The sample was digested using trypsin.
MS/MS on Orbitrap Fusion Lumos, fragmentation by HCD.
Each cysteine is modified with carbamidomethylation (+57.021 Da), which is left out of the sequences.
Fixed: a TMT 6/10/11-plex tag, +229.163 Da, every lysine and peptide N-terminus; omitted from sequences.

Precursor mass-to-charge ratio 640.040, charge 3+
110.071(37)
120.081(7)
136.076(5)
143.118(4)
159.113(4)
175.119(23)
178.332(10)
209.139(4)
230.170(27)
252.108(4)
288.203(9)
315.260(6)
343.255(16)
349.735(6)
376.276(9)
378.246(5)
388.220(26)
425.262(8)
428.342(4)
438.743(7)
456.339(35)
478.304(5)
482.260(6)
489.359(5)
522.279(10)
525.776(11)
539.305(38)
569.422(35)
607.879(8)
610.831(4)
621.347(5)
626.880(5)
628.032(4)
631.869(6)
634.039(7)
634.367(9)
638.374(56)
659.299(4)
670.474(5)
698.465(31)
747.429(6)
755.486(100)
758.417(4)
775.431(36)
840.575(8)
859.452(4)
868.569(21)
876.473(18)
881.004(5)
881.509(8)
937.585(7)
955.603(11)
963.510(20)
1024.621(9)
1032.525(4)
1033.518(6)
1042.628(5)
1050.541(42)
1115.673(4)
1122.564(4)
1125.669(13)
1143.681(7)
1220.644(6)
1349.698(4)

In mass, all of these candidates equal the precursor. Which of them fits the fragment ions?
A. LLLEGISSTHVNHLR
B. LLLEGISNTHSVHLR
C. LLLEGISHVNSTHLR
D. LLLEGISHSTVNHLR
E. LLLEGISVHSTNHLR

Answer A: LLLEGISSTHVNHLR. Matched ions (b and y): 26 for A, 18 for B, 18 for C, 20 for D and 19 for E.

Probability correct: 99%
Identified fragments:
y(1): 175.119
y(2): 288.203
y(3): 425.262
y(4): 539.305
y(5): 638.374
y(6): 775.431
y(6)(2+): 388.220
y(7): 876.473
y(7)(2+): 438.743
y(8): 963.510
y(8)(2+): 482.260
y(9): 1050.541
y(9)(2+): 525.776
y(11): 1220.644
y(11)(2+): 610.831
y(12): 1349.698
b(1): 343.255
b(2): 456.339
b(3): 569.422
b(4): 698.465
b(5): 755.486
b(6): 868.569
b(7): 955.603
b(8): 1042.628
b(9): 1143.681
b(12)(2+): 747.429
y(4)-NH3: 522.279
y(5)-NH3: 621.347
y(7)-NH3: 859.452
y(9)-H2O: 1032.525
y(9)-NH3: 1033.518
b(7)-H2O: 937.585
b(8)-H2O: 1024.621
b(9)-H2O: 1125.669
b(10)-H2O(2+): 631.869
a(1): 315.260
a(2): 428.342
a(4): 670.474
a(6): 840.575
prec-H2O(3+): 634.039
prec-NH3(3+): 634.367
NH internal: 252.108
imm. H: 110.071
intact tag: 230.170